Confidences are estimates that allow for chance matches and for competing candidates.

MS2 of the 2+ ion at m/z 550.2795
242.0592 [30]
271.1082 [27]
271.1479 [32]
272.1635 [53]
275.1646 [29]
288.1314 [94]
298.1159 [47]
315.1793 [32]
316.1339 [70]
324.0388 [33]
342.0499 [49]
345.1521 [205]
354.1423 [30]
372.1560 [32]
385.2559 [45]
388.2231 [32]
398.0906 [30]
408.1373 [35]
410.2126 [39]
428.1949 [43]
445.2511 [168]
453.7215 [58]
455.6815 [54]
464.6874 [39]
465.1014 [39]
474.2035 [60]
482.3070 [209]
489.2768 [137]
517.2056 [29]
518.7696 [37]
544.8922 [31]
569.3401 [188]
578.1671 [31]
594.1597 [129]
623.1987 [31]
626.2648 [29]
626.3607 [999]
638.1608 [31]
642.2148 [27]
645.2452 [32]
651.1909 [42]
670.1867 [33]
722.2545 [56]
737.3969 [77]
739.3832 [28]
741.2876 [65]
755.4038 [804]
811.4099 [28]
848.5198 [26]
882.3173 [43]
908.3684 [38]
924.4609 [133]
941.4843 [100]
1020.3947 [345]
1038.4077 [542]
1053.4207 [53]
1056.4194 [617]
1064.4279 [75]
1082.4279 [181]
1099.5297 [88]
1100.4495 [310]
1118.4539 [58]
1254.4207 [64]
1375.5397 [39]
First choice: TGWEGSPLPR
Match confidence: 0.99
PTMs: none
Precursor error: -1.2 ppm
Share of listed intensity explained: 38%
Backbone bonds with an ion: 6 of 9
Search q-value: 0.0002
Protein's organism: Homo sapiens
Precursor neutral mass: 1098.544 Da
Residues whose order the peaks leave open: T1-G2, L8-R10
What each peak is: 385.2559 -> y3 +LPR; 482.3070 -> y4 +P; 569.3401 -> y5 +S; 626.3607 -> y6 +G; 755.4038 -> y7 +E; 941.4843 -> y8 +W; 345.1521 -> b3 +TGW; 737.3969 -> y7-H2O; 924.4609 -> y8-NH3

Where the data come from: The sample was sourced from Homo sapiens. The study examines how metabolic syndrome relates to restenosis after stenting in peripheral arterial disease, profiling the proteome and lysine 2-hydroxyisobutyrylation (Khib) in human femoral artery tissue. Whole-proteome and Khib-modified peptide analyses were performed on restenotic vessels from patients with and without metabolic syndrome. Protease: trypsin. The mass spectrometer was timsTOF Pro. Peaks come from MaxQuant's processed lists, in which most multiply charged fragments are given as 1+.